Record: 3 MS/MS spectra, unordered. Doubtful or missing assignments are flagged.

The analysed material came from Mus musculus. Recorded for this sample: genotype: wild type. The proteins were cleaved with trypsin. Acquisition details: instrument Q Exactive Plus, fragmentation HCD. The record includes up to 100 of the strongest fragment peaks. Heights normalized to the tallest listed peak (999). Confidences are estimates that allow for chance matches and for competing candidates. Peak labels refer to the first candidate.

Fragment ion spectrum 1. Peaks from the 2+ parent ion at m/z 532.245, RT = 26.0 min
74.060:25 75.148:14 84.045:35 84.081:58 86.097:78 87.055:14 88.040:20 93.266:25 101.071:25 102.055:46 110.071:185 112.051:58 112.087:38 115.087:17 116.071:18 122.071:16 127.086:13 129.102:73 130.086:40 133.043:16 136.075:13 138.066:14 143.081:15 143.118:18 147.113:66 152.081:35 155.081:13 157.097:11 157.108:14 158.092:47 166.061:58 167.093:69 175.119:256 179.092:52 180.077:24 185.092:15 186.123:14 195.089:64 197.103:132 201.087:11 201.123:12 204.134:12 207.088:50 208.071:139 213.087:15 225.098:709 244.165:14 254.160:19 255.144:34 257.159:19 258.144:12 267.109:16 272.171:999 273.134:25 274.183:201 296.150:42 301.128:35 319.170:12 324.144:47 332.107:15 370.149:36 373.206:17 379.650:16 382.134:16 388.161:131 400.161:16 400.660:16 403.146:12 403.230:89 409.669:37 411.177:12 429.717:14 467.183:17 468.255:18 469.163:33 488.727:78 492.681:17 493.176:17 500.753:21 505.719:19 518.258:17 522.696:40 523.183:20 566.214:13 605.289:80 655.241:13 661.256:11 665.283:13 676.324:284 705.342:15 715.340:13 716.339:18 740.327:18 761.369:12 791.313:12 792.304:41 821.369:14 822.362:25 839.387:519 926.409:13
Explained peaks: {"175.119": "y1", "403.230": "y3", "518.258": "y4", "605.289": "y5", "676.324": "y6", "839.387": "y7", "488.727": "y8^2+", "225.098": "b2", "388.161": "b3", "661.256": "b6", "157.108": "y1-H2O", "158.092": "y1-NH3", "257.159": "y2-NH3", "821.369": "y7-H2O", "822.362": "y7-NH3", "207.088": "b2-H2O", "370.149": "b3-H2O", "197.103": "a2", "273.134": "internal HY-CO", "301.128": "internal HY", "332.107": "internal SDE", "403.146": "internal ASDE", "84.045": "immonium E-H2O", "88.040": "immonium D", "102.055": "immonium E", "110.071": "immonium H", "112.087": "immonium R-NH3", "136.075": "immonium Y"}
Matches:
* SHYASDEVR, 99%

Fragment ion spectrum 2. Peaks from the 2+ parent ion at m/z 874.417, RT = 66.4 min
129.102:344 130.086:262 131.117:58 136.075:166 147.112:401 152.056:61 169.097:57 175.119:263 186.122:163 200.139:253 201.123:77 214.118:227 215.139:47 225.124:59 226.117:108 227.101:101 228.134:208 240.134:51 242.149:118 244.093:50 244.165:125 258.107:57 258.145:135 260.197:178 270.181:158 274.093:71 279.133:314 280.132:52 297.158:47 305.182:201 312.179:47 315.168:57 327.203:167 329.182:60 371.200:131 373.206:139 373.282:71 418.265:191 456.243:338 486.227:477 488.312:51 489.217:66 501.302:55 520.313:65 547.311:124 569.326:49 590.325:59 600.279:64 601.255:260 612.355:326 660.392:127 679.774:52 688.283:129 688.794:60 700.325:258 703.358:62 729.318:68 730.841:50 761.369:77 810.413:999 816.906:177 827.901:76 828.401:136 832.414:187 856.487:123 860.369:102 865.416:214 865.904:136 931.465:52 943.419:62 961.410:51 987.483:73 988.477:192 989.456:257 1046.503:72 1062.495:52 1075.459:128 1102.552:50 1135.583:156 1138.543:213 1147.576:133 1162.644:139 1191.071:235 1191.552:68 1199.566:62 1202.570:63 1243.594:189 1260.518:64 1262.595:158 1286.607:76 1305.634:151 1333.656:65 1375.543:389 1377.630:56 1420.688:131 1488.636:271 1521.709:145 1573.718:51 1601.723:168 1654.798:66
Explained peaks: {"147.112": "y1", "260.197": "y2", "373.282": "y3", "488.312": "y4", "1147.576": "y10", "1262.595": "y11", "1377.630": "y12", "816.906": "y14^2+", "371.200": "b3", "486.227": "b4", "601.255": "b5", "700.325": "b6", "860.369": "b7", "961.410": "b8", "1075.459": "b9", "1260.518": "b11", "1375.543": "b12", "688.283": "b12^2+", "1488.636": "b13", "1601.723": "b14", "129.102": "y1-H2O", "130.086": "y1-NH3", "679.774": "b12-NH3^2+", "1573.718": "a14", "865.416": "prec-H2O^2+", "865.904": "prec-NH3^2+"}
Matches:
* DRVN[+0.9840]DVC[+57.0215]TNGQDLIK, 99%

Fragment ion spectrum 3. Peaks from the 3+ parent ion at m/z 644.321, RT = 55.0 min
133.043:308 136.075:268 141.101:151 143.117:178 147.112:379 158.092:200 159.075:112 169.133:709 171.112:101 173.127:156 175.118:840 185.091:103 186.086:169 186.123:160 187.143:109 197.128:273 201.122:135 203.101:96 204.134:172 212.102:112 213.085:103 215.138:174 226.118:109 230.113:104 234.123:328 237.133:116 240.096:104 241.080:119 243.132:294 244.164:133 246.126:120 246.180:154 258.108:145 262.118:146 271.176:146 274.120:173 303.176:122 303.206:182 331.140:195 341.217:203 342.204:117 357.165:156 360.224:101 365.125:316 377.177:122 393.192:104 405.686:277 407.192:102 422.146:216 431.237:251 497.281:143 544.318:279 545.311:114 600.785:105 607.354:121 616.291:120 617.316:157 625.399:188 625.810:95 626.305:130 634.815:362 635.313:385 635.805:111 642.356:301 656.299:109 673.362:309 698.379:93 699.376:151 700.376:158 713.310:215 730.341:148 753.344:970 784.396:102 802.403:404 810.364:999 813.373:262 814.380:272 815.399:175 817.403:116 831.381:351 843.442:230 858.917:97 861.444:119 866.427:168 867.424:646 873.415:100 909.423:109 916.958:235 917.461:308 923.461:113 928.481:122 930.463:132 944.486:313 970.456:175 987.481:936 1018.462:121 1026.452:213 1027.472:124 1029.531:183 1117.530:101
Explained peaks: {"175.118": "y1", "303.176": "y2", "431.237": "y3", "544.318": "y4", "673.362": "y5", "802.403": "y6", "930.463": "y7", "987.481": "y8", "873.415": "y15^2+", "186.123": "b1", "616.291": "b5", "730.341": "b6", "831.381": "b7", "158.092": "y1-NH3", "784.396": "y6-H2O", "393.192": "y6-NH3^2+", "970.456": "y8-NH3", "141.101": "b2-H2O^2+", "713.310": "b6-NH3", "813.373": "b7-H2O", "407.192": "b7-H2O^2+", "814.380": "b7-H2O isotope"}
Matches:
* [+57.0215]-KLSDDNTIGQEEIQQR, 65%
* K[+57.0215]LSDDNTIGQEEIQQR, 25%